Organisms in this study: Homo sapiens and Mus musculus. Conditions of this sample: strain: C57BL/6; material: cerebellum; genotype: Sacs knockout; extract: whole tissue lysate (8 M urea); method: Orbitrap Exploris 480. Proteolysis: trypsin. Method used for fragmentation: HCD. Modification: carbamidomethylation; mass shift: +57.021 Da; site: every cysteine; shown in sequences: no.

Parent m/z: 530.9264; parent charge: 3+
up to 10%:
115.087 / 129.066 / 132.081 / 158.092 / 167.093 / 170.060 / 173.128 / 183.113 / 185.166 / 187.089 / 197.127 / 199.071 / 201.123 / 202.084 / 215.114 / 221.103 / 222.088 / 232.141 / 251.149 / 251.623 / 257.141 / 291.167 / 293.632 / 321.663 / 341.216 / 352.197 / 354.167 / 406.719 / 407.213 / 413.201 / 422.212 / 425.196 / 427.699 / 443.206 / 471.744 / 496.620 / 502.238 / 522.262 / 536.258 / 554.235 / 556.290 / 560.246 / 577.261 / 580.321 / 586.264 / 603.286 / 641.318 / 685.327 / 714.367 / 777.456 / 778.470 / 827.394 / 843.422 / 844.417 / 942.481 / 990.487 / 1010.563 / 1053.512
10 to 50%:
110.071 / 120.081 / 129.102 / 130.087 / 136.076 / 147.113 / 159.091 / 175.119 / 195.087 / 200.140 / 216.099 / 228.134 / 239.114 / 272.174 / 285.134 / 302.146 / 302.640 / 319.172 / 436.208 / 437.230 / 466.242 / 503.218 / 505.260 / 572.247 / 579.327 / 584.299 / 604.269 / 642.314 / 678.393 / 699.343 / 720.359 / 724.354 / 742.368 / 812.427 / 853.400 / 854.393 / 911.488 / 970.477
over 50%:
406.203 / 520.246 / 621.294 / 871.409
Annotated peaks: y(1) +R (175.119) | y(2) +G (232.141) | y(3) +S (319.172) | y(4) +S (406.203) | y(5) +N (520.246) | y(6) +T (621.294) | y(7) +V (720.359) | b(3) +WIH (437.230) | b(4) +F (584.299) | b(5) +G (641.318) | b(6) +T (742.368) | b(7) +E (871.409) | b(7) 2+ (436.208) | b(8) +V (970.477) | y(1)-NH3 (158.092) | y(2)-NH3 (215.114) | y(3)-NH3 (302.146) | y(5)-H2O (502.238) | y(5)-NH3 (503.218) | y(5)-H2O 2+ (251.623) | y(6)-H2O (603.286) | y(6)-NH3 (604.269) | y(6)-NH3 2+ (302.640) | b(6)-H2O (724.354) | b(7)-H2O (853.400) | b(9)-H2O (1053.512) | a(2) (272.174) | a(6) (714.367) | a(8) (942.481) | int VT-CO (173.128) | int VT-H2O (183.113) | int VT (201.123) | int NS (202.084) | int TN (216.099) | int IH (251.149) | int HF-CO (257.141) | int HF (285.134) | int HFGT (443.206) | imm(H) (110.071) | imm(F) (120.081) | imm(W) (159.091)
Candidate: WIHFGTEVTNSSGR [confident, 99%]
Calculated mass: 1589.7587 Da
Error: -0.8 ppm
Matched intensity: 59%
Cleavages seen: 11 of 13
Precursor neutral mass: 1589.757 Da
Order not shown by the fragments: W1-H3